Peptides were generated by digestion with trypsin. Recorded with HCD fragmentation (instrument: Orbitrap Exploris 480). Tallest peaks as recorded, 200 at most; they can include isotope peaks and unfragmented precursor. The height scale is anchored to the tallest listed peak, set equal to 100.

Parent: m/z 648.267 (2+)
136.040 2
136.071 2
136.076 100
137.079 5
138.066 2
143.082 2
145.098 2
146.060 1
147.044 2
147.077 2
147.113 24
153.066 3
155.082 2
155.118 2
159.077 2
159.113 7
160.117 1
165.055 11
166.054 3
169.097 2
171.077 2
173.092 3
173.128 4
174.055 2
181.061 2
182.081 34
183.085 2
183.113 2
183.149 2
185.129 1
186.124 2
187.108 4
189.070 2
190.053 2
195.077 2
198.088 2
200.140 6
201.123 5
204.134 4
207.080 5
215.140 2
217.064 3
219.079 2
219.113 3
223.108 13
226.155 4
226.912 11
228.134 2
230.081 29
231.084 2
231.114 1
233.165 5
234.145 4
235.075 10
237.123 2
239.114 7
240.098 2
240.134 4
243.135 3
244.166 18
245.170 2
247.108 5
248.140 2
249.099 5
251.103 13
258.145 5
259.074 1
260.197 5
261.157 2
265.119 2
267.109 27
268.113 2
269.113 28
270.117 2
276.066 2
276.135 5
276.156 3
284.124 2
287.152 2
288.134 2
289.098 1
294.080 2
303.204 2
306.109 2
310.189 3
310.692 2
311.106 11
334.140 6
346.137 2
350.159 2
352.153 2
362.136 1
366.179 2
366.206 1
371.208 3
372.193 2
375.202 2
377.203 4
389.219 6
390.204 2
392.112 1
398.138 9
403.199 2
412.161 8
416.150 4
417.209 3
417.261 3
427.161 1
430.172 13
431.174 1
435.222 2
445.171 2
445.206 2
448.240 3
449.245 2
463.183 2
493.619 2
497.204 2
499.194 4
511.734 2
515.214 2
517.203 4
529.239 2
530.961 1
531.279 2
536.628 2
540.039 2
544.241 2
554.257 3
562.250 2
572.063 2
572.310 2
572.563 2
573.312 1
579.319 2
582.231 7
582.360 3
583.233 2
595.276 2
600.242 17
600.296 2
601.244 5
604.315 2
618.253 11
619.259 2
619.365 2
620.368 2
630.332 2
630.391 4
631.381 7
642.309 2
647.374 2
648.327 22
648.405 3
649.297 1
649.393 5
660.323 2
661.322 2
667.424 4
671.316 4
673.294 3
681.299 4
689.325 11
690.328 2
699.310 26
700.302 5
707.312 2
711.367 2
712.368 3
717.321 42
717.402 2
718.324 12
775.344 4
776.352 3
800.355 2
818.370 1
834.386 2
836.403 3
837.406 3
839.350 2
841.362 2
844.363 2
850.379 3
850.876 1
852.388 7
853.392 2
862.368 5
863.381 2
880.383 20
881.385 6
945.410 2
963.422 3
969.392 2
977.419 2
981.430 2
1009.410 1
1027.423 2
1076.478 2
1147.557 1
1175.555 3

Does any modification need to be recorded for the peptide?
Yes. Reportable: oxidation on M8.

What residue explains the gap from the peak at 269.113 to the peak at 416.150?
The gap equals 147.037 and corresponds to methionine (M) with oxidation, which has a residue mass of 147.035.

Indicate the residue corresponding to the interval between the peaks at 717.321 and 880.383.
Subtraction gives 163.062, which matches the residue mass of tyrosine (Y) (163.063).

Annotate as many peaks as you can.
  182.08 y1
  269.11 y2
  416.15 y3
  267.11 b2
  430.17 b3
  517.20 b4
  618.25 b5
  717.32 b6
  880.38 b7
  1027.42 b8
  251.10 y2-H2O
  352.15 y3-CH4SO
  398.14 y3-H2O
  515.21 y4-CH4SO
  249.10 b2-H2O
  412.16 b3-H2O
  499.19 b4-H2O
  600.24 b5-H2O
  699.31 b6-H2O
  350.16 b6-H2O²⁺
  862.37 b7-H2O
  963.42 b8-CH4SO
  1009.41 b8-H2O
  239.11 a2
  689.33 a6
  852.39 a7
  173.13 internal-TV-CO
  183.11 internal-TV-H2O
  201.12 internal-TV
  207.08 internal-M[Oxidation]S-CO
  217.06 internal-M[Oxidation]S-H2O
  235.08 internal-M[Oxidation]S
  311.11 internal-YM[Oxidation]
  497.20 internal-VYM[Oxidation]S
  136.08 immonium Y
  137.08 immonium Y isotope
  183.09 y1 isotope
  268.11 b2 isotope
  270.12 y2 isotope
  431.17 b3 isotope
  601.24 b5-H2O isotope
  619.26 b5 isotope
  690.33 a6 isotope
  718.32 b6 isotope
  853.39 a7 isotope
  881.39 b7 isotope

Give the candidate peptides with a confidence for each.
1) HEYSTVYM[Oxidation]SY - firm